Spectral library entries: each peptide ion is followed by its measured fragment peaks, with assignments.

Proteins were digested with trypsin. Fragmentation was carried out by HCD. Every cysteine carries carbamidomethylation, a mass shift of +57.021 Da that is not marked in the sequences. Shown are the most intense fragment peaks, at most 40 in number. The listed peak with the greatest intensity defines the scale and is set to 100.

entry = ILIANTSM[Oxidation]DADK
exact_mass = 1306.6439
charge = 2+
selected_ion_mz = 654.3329
- 129.10;63 (y(1)-H2O)
- 130.09;7 (y(1)-NH3)
- 136.08;7
- 147.11;17 (y(1))
- 157.13;12 (internal-IA-CO)
- 173.09;8
- 185.13;14 (internal-IA)
- 193.08;7
- 199.18;94 (a(2))
- 226.15;20
- 227.18;100 (b(2))
- 233.13;14
- 244.17;8
- 258.15;8
- 261.13;7
- 262.15;16
- 340.26;14 (b(3))
- 541.76;11
- 576.31;10
- 605.81;20
- 618.28;8
- 621.83;11
- 645.33;9 (precursor-H2O²⁺)
- 682.27;14 (y(6))
- 689.39;21
- 691.33;13
- 783.32;17 (y(7))
- 804.42;16
- 833.36;16 (y(8)-CH4SO)
- 897.36;38 (y(8))
- 904.40;34 (y(9)-CH4SO)
- 917.51;7
- 919.45;18
- 951.37;9 (y(9)-NH3)
- 968.40;70 (y(9))
- 1017.48;28 (y(10)-CH4SO)
- 1021.46;14
- 1046.53;12
- 1081.48;55 (y(10))
- 1082.51;71
How sure: 0.90

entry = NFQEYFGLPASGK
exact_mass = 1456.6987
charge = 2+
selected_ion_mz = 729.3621
- 120.08;99 (imm F)
- 122.08;18
- 126.94;11
- 129.10;100 (y(1)-H2O)
- 130.09;20 (y(1)-NH3)
- 136.08;78 (imm Y)
- 147.11;43 (y(1))
- 171.11;16 (internal-GL)
- 173.13;30
- 175.12;37
- 183.15;20 (internal-LP-CO)
- 186.12;21 (y(2)-H2O)
- 197.14;21
- 201.12;26
- 207.11;41
- 211.14;19 (internal-LP)
- 213.09;10
- 227.10;19
- 230.08;33
- 234.12;44 (a(2))
- 235.11;27
- 244.16;21
- 250.12;41
- 262.12;20 (b(2))
- 291.16;20 (y(3))
- 329.14;21
- 374.15;21
- 390.18;19 (b(3))
- 398.17;18
- 459.26;97 (y(5))
- 504.32;35
- 589.79;10 (y(11)-H2O²⁺)
- 629.36;28 (y(7))
- 776.43;39 (y(8))
- 799.84;25
- 939.48;30 (y(9))
- 1068.53;30 (y(10))
- 1069.52;11
- 1179.58;25 (y(11)-NH3)
- 1196.58;10 (y(11))
How sure: 0.90

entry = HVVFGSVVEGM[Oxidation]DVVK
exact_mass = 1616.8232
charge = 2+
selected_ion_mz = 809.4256
- 120.08;30 (imm F)
- 122.08;9
- 129.10;51 (y(1)-H2O)
- 130.09;12 (y(1)-NH3)
- 136.08;20
- 147.11;26 (y(1))
- 173.13;12
- 175.12;11
- 185.16;13
- 187.14;9
- 201.12;15 (internal-VE-CO)
- 209.14;99 (a(2))
- 215.14;14
- 229.12;9 (internal-VE)
- 237.13;100 (b(2))
- 244.16;11
- 246.18;10 (y(2))
- 303.40;15
- 318.19;42 (b(3)-H2O)
- 336.20;26 (b(3))
- 360.16;35
- 483.28;9 (b(4))
- 486.30;9
- 664.33;12 (y(6))
- 726.39;10 (b(7))
- 752.42;17
- 777.42;13
- 777.92;12
- 793.36;11
- 807.41;12
- 892.44;11 (y(8))
- 1071.57;14 (y(11)-CH4SO)
- 1093.61;12
- 1135.56;16 (y(11))
- 1218.63;19 (y(12)-CH4SO)
- 1231.69;16
- 1259.69;20
- 1282.63;20 (y(12))
- 1317.70;34 (y(13)-CH4SO)
- 1381.70;39 (y(13))
How sure: 0.90